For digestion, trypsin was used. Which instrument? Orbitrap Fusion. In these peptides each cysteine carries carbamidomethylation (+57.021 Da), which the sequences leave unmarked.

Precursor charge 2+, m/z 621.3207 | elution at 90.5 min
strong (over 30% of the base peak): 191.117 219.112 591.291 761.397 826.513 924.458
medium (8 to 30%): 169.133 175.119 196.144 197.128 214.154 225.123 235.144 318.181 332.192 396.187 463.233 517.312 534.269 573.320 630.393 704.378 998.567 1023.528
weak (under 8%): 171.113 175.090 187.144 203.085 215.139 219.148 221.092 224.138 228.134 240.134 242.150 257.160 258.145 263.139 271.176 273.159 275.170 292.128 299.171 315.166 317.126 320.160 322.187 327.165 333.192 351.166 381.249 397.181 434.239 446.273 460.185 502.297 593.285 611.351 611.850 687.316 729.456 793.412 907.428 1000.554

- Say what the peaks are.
  275.170 y2 +QK, 332.192 y3 +G, 463.233 y4 +M, 534.269 y5 +A, 591.291 y6 +G, 704.378 y7 +L, 761.397 y8 +G, 924.458 y9 +Y, 1023.528 y10 +V, 219.112 b2 +AF, 318.181 b3 +V, 257.160 y2-H2O, 258.145 y2-NH3, 315.166 y3-NH3, 907.428 y9-NH3, 191.117 a2, 171.113 int. GL, 175.090 int. AM-CO, 203.085 int. AM, 221.092 int. YG, 228.134 int. GLG, 235.144 int. VY-CO, 242.150 int. LGA, 263.139 int. VY, 299.171 int. GLGA, 317.126 int. MGQ, 320.160 int. VYG

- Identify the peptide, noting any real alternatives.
  AFVYGLGAMGQK (confidence 99%)

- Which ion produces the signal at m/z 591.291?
  m/z 591.291 is due to y6, that is, the last 6 residues (GAMGQK), charge 1+.

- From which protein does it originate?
  L-lactate dehydrogenase, putative (SPO0813, Q5LV89, Ruegeria pomeroyi), residues 332 to 343.

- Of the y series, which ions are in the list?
  y2, y3, y4, y5, y6, y7, y8, y9 and y10.